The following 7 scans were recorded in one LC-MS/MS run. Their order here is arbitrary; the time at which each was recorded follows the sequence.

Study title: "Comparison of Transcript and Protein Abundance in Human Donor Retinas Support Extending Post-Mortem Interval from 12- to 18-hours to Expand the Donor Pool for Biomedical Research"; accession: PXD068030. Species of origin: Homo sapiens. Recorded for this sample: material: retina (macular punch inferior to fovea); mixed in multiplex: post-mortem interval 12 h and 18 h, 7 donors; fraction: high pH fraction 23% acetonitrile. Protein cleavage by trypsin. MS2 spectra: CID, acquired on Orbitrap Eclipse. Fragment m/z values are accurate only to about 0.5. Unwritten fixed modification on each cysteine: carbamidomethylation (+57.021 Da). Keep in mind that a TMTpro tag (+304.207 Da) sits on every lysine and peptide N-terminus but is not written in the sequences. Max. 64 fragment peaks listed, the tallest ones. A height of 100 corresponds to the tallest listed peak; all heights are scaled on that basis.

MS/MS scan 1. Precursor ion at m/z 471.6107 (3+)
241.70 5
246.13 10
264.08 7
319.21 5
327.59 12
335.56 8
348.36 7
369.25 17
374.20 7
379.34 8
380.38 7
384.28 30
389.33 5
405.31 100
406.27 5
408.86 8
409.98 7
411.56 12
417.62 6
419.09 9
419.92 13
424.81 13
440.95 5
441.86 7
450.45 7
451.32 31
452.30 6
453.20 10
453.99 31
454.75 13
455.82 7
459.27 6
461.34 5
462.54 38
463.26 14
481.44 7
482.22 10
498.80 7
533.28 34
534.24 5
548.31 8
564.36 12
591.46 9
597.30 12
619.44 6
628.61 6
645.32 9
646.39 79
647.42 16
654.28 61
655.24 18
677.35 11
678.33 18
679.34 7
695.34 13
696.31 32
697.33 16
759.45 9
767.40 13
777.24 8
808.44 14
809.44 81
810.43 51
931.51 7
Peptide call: DLLIGDIHGR, 99%
Peak assignments:
241.70 5 y4^2
246.13 10 ?
264.08 7 ?
319.21 5 ?
327.59 12 y6^2
335.56 8 ?
348.36 7 ?
369.25 17 y3
374.20 7 ?
379.34 8 ?
380.38 7 ?
384.28 30 y7^2
389.33 5 ?
405.31 100 ?
406.27 5 ?
408.86 8 b5^2
409.98 7 ?
411.56 12 ?
417.62 6 ?
419.09 9 ?
419.92 13 ?
424.81 13 ?
440.95 5 y8^2
441.86 7 ?
450.45 7 ?
451.32 31 ?
452.30 6 ?
453.20 10 ?
453.99 31 ?
454.75 13 ?
455.82 7 ?
459.27 6 ?
461.34 5 ?
462.54 38 ?
463.26 14 ?
481.44 7 ?
482.22 10 y4
498.80 7 ?
533.28 34 b2
534.24 5 b2+i
548.31 8 ?
564.36 12 ?
591.46 9 b8^2
597.30 12 y5
619.44 6 ?
628.61 6 ?
645.32 9 ?
646.39 79 b3
647.42 16 b3+i
654.28 61 y6
655.24 18 y6+i
677.35 11 ?
678.33 18 ?
679.34 7 ?
695.34 13 ?
696.31 32 ?
697.33 16 ?
759.45 9 b4
767.40 13 y7
777.24 8 ?
808.44 14 ?
809.44 81 ?
810.43 51 ?
931.51 7 b6
Retention time: 53.0 min

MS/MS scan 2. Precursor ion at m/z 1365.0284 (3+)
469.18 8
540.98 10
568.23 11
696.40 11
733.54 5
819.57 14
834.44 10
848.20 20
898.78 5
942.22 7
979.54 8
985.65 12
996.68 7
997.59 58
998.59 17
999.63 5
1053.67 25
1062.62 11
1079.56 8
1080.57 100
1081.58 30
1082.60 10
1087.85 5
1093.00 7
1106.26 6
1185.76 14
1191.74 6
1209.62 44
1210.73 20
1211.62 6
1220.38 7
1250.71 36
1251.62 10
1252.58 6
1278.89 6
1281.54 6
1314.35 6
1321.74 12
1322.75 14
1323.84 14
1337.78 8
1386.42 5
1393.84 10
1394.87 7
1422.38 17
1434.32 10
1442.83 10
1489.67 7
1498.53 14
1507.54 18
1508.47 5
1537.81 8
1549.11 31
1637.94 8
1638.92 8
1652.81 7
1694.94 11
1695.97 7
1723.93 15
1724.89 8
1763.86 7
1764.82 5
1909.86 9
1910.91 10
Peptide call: TVLDTYPGVSEADAGETLSSTGPFALEPDATGTSK, 99%
Peak assignments:
469.18 8 ?
540.98 10 y8^2
568.23 11 ?
696.40 11 y4
733.54 5 b4
819.57 14 y13^2
834.44 10 b5
848.20 20 y14^2
898.78 5 y15^2
942.22 7 y16^2
979.54 8 b6-H2O
985.65 12 y17^2
996.68 7 ?
997.59 58 b6
998.59 17 b6+i
999.63 5 ?
1053.67 25 b18-H2O^2
1062.62 11 b18^2 or y8-H2O
1079.56 8 ?
1080.57 100 y8
1081.58 30 y8+i
1082.60 10 ?
1087.85 5 ?
1093.00 7 ?
1106.26 6 b19^2
1185.76 14 y21^2
1191.74 6 ?
1209.62 44 y9
1210.73 20 y9+i
1211.62 6 ?
1220.38 7 ?
1250.71 36 b9
1251.62 10 b9+i
1252.58 6 ?
1278.89 6 y23^2
1281.54 6 ?
1314.35 6 y24^2
1321.74 12 ?
1322.75 14 y10
1323.84 14 y10+i
1337.78 8 b10
1386.42 5 b25^2
1393.84 10 y11
1394.87 7 y11+i
1422.38 17 y26^2
1434.32 10 ?
1442.83 10 b26^2
1489.67 7 ?
1498.53 14 b27-H2O^2
1507.54 18 b27^2
1508.47 5 ?
1537.81 8 b12
1549.11 31 y29^2
1637.94 8 y13
1638.92 8 y13+i
1652.81 7 b13
1694.94 11 y14
1695.97 7 y14+i
1723.93 15 b14
1724.89 8 b14+i
1763.86 7 b15-NH3
1764.82 5 b15-NH3+i
1909.86 9 b16
1910.91 10 b16+i
Retention time: 88.9 min

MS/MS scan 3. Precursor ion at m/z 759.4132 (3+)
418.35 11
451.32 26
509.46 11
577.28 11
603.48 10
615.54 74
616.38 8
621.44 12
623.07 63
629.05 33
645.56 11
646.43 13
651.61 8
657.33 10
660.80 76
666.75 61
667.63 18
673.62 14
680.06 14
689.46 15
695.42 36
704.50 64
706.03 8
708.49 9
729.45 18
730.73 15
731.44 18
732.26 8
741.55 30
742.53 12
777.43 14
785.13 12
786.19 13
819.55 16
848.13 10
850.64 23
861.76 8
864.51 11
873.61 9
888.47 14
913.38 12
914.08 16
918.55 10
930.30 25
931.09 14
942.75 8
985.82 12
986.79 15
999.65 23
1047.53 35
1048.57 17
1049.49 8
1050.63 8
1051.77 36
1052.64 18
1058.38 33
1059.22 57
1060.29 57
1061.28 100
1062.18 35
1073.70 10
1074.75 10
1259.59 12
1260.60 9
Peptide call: LISGVSRPDEVLECIER, 99%
Peak assignments:
418.35 11 b1
451.32 26 ?
509.46 11 b7^2
577.28 11 y4
603.48 10 ?
615.54 74 b9^2
616.38 8 ?
621.44 12 ?
623.07 63 ?
629.05 33 ?
645.56 11 ?
646.43 13 ?
651.61 8 ?
657.33 10 b4-H2O
660.80 76 ?
666.75 61 ?
667.63 18 ?
673.62 14 ?
680.06 14 b10^2
689.46 15 ?
695.42 36 ?
704.50 64 ?
706.03 8 ?
708.49 9 y11^2
729.45 18 b11^2
730.73 15 ?
731.44 18 ?
732.26 8 ?
741.55 30 ?
742.53 12 ?
777.43 14 ?
785.13 12 ?
786.19 13 b12^2
819.55 16 y6
848.13 10 ?
850.64 23 b13^2
861.76 8 b6
864.51 11 ?
873.61 9 y15^2
888.47 14 ?
913.38 12 ?
914.08 16 ?
918.55 10 y7
930.30 25 y16^2 or b14^2
931.09 14 ?
942.75 8 ?
985.82 12 ?
986.79 15 ?
999.65 23 b7-H2O
1047.53 35 y8
1048.57 17 y8+i
1049.49 8 ?
1050.63 8 ?
1051.77 36 b16^2
1052.64 18 ?
1058.38 33 ?
1059.22 57 ?
1060.29 57 ?
1061.28 100 ?
1062.18 35 ?
1073.70 10 ?
1074.75 10 ?
1259.59 12 y10
1260.60 9 y10+i
Retention time: 74.5 min

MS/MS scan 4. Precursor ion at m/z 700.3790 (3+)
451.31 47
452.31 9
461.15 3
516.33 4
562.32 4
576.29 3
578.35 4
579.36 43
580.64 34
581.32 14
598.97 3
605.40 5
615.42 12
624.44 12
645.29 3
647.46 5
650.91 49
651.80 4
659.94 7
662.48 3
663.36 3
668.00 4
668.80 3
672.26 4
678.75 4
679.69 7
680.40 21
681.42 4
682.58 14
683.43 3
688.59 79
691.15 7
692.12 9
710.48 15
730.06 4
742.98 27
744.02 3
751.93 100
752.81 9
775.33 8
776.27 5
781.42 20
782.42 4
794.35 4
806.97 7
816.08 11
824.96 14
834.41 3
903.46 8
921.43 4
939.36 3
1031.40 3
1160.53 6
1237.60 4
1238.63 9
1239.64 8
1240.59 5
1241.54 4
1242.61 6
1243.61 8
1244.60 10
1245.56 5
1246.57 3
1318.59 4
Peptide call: EAAAQQQESATTQK, 99%
Peak assignments:
451.31 47 y1
452.31 9 y1+i
461.15 3 ?
516.33 4 b7^2
562.32 4 y2-NH3
576.29 3 b3
578.35 4 ?
579.36 43 y2
580.64 34 b8^2
581.32 14 ?
598.97 3 y8^2
605.40 5 ?
615.42 12 b9-H2O^2
624.44 12 b9^2
645.29 3 ?
647.46 5 b4
650.91 49 b10-H2O^2
651.80 4 ?
659.94 7 b10^2
662.48 3 y3-H2O
663.36 3 ?
668.00 4 ?
668.80 3 ?
672.26 4 ?
678.75 4 ?
679.69 7 ?
680.40 21 y3
681.42 4 y3+i
682.58 14 ?
683.43 3 ?
688.59 79 ?
691.15 7 ?
692.12 9 ?
710.48 15 b11^2
730.06 4 ?
742.98 27 ?
744.02 3 ?
751.93 100 b12-H2O^2
752.81 9 ?
775.33 8 b5
776.27 5 b5+i
781.42 20 y4
782.42 4 y4+i
794.35 4 ?
806.97 7 ?
816.08 11 b13-H2O^2
824.96 14 ?
834.41 3 ?
903.46 8 b6
921.43 4 ?
939.36 3 ?
1031.40 3 ?
1160.53 6 b8
1237.60 4 ?
1238.63 9 ?
1239.64 8 ?
1240.59 5 ?
1241.54 4 ?
1242.61 6 ?
1243.61 8 ?
1244.60 10 ?
1245.56 5 ?
1246.57 3 ?
1318.59 4 b10
Retention time: 28.9 min

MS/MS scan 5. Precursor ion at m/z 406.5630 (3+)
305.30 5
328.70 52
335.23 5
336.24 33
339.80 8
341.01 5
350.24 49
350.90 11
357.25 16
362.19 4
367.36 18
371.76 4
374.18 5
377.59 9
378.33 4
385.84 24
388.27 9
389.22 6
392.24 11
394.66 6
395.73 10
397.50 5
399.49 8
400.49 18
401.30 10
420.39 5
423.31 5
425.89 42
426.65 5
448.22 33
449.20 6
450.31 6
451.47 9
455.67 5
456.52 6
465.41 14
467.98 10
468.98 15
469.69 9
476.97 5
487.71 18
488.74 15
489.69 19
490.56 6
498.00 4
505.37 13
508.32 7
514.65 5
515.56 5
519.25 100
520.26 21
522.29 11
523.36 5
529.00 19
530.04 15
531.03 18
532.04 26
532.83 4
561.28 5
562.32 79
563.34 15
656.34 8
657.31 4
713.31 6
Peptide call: SLGHACIR, 99%
Peak assignments:
305.30 5 ?
328.70 52 y5^2
335.23 5 ?
336.24 33 ?
339.80 8 ?
341.01 5 ?
350.24 49 b4^2
350.90 11 ?
357.25 16 y6^2
362.19 4 ?
367.36 18 ?
371.76 4 ?
374.18 5 ?
377.59 9 ?
378.33 4 ?
385.84 24 b5^2
388.27 9 ?
389.22 6 ?
392.24 11 b1
394.66 6 ?
395.73 10 ?
397.50 5 ?
399.49 8 ?
400.49 18 ?
401.30 10 ?
420.39 5 ?
423.31 5 ?
425.89 42 ?
426.65 5 ?
448.22 33 y3
449.20 6 y3+i
450.31 6 ?
451.47 9 ?
455.67 5 ?
456.52 6 ?
465.41 14 ?
467.98 10 ?
468.98 15 ?
469.69 9 ?
476.97 5 ?
487.71 18 ?
488.74 15 ?
489.69 19 ?
490.56 6 ?
498.00 4 ?
505.37 13 b2
508.32 7 ?
514.65 5 ?
515.56 5 ?
519.25 100 y4
520.26 21 y4+i
522.29 11 b7^2
523.36 5 ?
529.00 19 ?
530.04 15 ?
531.03 18 ?
532.04 26 ?
532.83 4 ?
561.28 5 ?
562.32 79 b3
563.34 15 b3+i
656.34 8 y5
657.31 4 y5+i
713.31 6 y6
Retention time: 24.9 min

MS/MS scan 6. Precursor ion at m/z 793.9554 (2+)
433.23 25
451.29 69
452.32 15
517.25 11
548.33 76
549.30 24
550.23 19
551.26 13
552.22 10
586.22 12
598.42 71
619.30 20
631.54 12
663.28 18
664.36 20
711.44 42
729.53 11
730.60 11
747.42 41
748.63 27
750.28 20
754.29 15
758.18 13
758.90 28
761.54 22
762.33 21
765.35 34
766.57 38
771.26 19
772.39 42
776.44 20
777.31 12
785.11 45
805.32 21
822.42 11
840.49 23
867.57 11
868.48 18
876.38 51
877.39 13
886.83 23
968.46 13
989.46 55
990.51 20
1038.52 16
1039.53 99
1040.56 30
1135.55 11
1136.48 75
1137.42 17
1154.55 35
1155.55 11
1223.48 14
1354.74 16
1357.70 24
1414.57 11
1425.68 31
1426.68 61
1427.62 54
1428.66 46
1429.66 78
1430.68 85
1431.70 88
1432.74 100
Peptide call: QDAQELFK, 99%
Peak assignments:
433.23 25 b1
451.29 69 y1
452.32 15 y1+i
517.25 11 ?
548.33 76 b2
549.30 24 b2+i
550.23 19 ?
551.26 13 ?
552.22 10 ?
586.22 12 ?
598.42 71 y2
619.30 20 b3
631.54 12 ?
663.28 18 ?
664.36 20 ?
711.44 42 y3
729.53 11 ?
730.60 11 ?
747.42 41 b4
748.63 27 ?
750.28 20 ?
754.29 15 ?
758.18 13 ?
758.90 28 ?
761.54 22 ?
762.33 21 ?
765.35 34 ?
766.57 38 ?
771.26 19 ?
772.39 42 ?
776.44 20 ?
777.31 12 ?
785.11 45 parent-H2O^2
805.32 21 ?
822.42 11 y4-H2O
840.49 23 y4
867.57 11 ?
868.48 18 ?
876.38 51 b5
877.39 13 b5+i
886.83 23 ?
968.46 13 y5
989.46 55 b6
990.51 20 b6+i
1038.52 16 ?
1039.53 99 y6
1040.56 30 y6+i
1135.55 11 ?
1136.48 75 b7
1137.42 17 b7+i
1154.55 35 y7
1155.55 11 y7+i
1223.48 14 ?
1354.74 16 ?
1357.70 24 ?
1414.57 11 ?
1425.68 31 ?
1426.68 61 ?
1427.62 54 ?
1428.66 46 ?
1429.66 78 ?
1430.68 85 ?
1431.70 88 ?
1432.74 100 ?
Retention time: 54.7 min

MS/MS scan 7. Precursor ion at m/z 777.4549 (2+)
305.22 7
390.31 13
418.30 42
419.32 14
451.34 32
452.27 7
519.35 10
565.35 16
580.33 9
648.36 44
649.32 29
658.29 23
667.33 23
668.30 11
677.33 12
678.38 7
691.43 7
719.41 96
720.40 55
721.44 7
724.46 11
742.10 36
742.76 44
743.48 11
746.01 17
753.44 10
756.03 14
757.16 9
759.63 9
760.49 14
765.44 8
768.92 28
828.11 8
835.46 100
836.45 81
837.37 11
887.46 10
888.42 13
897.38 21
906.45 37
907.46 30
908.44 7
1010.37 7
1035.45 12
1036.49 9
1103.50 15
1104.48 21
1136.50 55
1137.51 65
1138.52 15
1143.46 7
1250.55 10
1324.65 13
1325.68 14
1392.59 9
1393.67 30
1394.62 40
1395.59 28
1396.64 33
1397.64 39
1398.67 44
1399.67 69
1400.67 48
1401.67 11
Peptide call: ITEAPASEK, 99%
Peak assignments:
305.22 7 ?
390.31 13 a1
418.30 42 b1
419.32 14 b1+i
451.34 32 y1
452.27 7 y1+i
519.35 10 b2
565.35 16 ?
580.33 9 y2
648.36 44 b3
649.32 29 ?
658.29 23 ?
667.33 23 y3
668.30 11 y3+i
677.33 12 ?
678.38 7 ?
691.43 7 a4
719.41 96 b4
720.40 55 b4+i
721.44 7 ?
724.46 11 ?
742.10 36 ?
742.76 44 ?
743.48 11 ?
746.01 17 ?
753.44 10 ?
756.03 14 ?
757.16 9 ?
759.63 9 ?
760.49 14 ?
765.44 8 ?
768.92 28 ?
828.11 8 ?
835.46 100 y5
836.45 81 ?
837.37 11 ?
887.46 10 b6
888.42 13 y6-H2O
897.38 21 ?
906.45 37 y6
907.46 30 ?
908.44 7 ?
1010.37 7 ?
1035.45 12 y7
1036.49 9 y7+i
1103.50 15 b8
1104.48 21 ?
1136.50 55 y8
1137.51 65 ?
1138.52 15 ?
1143.46 7 ?
1250.55 10 ?
1324.65 13 ?
1325.68 14 ?
1392.59 9 ?
1393.67 30 ?
1394.62 40 ?
1395.59 28 ?
1396.64 33 ?
1397.64 39 ?
1398.67 44 ?
1399.67 69 ?
1400.67 48 ?
1401.67 11 ?
Retention time: 39.8 min